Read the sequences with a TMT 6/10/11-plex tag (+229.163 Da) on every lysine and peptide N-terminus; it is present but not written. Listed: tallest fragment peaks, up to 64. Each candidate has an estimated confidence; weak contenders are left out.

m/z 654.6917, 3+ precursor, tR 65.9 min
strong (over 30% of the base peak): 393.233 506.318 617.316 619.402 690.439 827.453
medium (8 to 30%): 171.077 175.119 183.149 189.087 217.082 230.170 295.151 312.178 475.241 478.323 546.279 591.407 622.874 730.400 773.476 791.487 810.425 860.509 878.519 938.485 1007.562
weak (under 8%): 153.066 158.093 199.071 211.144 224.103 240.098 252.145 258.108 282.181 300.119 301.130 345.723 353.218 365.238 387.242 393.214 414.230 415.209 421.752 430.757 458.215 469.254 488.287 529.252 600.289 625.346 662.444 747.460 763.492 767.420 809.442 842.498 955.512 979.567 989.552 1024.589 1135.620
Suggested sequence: YLIATSEQPIAAYHR (confidence 99%)
Theoretical neutral mass: 1961.0574 Da; Cleavages seen: 14 of 14; Protein: serine--tRNA ligase (SerRS, Q9VQL1); Residues: 268-282; Taxon: Drosophila melanogaster; Neutral mass: 1961.053 Da; Residues whose order the peaks leave open: none
Identified fragments: 175.12: y1 | 312.18: y2 | 475.24: y3 | 546.28: y4 | 617.32: y5 | 730.40: y6 | 827.45: y7 | 414.23: y7^2 | 955.51: y8 | 393.23: b1 | 506.32: b2 | 619.40: b3 | 690.44: b4 | 791.49: b5 | 878.52: b6 | 1007.56: b7 | 1135.62: b8 | 158.09: y1-NH3 | 295.15: y2-NH3 | 458.22: y3-NH3 | 529.25: y4-NH3 | 600.29: y5-NH3 | 810.43: y7-NH3 | 938.49: y8-NH3 | 773.48: b5-H2O | 860.51: b6-H2O | 989.55: b7-H2O | 365.24: a1 | 478.32: a2 | 591.41: a3 | 662.44: a4 | 763.49: a5 | 979.57: a7 | 171.08: int(TS-H2O) | 183.15: int(PI-CO) | 189.09: int(TS) | 199.07: int(SE-H2O) | 211.14: int(PI) | 217.08: int(SE) | 240.10: int(EQ-H2O) | 258.11: int(EQ) | 282.18: int(PIA) | 301.13: int(YH) | 353.22: int(PIAA) | 230.17: whole tag

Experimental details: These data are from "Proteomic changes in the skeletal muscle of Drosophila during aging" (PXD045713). Sampled organism(s): Drosophila melanogaster. Sample conditions: run type: fraction series; strain: w1118; material: thorax (skeletal muscle), male; mixed conditions: age 1 week and 8 weeks; fraction: 3. Digestion protease: trypsin. Fragmentation was carried out by HCD, with Orbitrap Fusion as the instrument.